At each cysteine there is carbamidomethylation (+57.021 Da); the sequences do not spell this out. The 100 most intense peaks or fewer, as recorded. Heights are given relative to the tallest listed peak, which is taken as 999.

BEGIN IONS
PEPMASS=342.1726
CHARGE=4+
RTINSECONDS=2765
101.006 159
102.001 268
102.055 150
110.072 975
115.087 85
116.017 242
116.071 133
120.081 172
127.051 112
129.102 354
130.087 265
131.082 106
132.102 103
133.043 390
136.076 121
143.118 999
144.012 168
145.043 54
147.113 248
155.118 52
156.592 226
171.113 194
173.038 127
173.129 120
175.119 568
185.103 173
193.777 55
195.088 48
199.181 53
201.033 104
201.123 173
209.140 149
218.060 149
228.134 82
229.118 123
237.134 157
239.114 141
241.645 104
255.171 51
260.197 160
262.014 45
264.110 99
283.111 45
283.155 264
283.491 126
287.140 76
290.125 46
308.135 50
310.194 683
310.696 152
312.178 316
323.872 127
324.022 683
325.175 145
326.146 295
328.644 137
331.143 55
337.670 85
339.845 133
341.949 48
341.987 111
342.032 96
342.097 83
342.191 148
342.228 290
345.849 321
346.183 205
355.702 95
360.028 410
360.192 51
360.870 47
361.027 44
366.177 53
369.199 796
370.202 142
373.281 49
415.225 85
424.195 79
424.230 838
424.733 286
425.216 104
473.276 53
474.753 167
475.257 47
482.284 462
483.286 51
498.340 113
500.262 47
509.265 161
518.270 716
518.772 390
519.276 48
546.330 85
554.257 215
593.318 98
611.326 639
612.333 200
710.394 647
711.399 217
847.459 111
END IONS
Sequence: CGLSTHVEIGHR
Est. probability: 99%
Modified residues: only the fixed ones
Elemental formula: C56H92N20O18S
Precursor mass error: -0.5 ppm
Intensity explained: 64%
Bonds covered: 10 of 11
Protein match: Phosphatidylinositol-glycan-specific phospholipase D (GPLD1, P80108)
Residues: 24-35
Species: Homo sapiens
Stretches of unproven order: C1-G2
Interpreted peaks: 175.119 is y(1), 312.178 is y(2), 156.592 is y(2)^2+, 369.199 is y(3), 185.103 is y(3)^2+, 482.284 is y(4), 241.645 is y(4)^2+, 611.326 is y(5), 710.394 is y(6), 355.702 is y(6)^2+, 847.459 is y(7), 424.230 is y(7)^2+, 283.155 is y(7)^3+, 474.753 is y(8)^2+, 518.270 is y(9)^2+, 345.849 is y(9)^3+, 218.060 is b(2), 331.143 is b(3), 328.644 is b(6)^2+, 593.318 is y(5)-H2O, 415.225 is y(7)-H2O^2+, 509.265 is y(9)-H2O^2+, 133.043 is a(1), 337.670 is precursor-H2O^4+, 143.118 is internal-GL-CO, 171.113 is internal-GL, 173.129 is internal-LS-CO, 195.088 is internal-GH, 201.123 is internal-LS, 209.140 is internal-HV-CO, 229.118 is internal-VE, 237.134 is internal-HV, 239.114 is internal-TH, 308.135 is internal-STH-H2O, 326.146 is internal-STH, 366.177 is internal-HVE, 425.216 is internal-STHV, 102.055 is immonium E, 110.072 is immonium H, 283.491 is y(7)^3+ isotope, 346.183 is y(9)^3+ isotope, 370.202 is y(3) isotope, 424.733 is y(7)^2+ isotope, 475.257 is y(8)^2+ isotope, 483.286 is y(4) isotope, 518.772 is y(9)^2+ isotope, 519.276 is y(9)^2+ 2nd isotope, 612.333 is y(5) isotope, 711.399 is y(6) isotope

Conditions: Species: Homo sapiens. The data were collected using HCD fragmentation.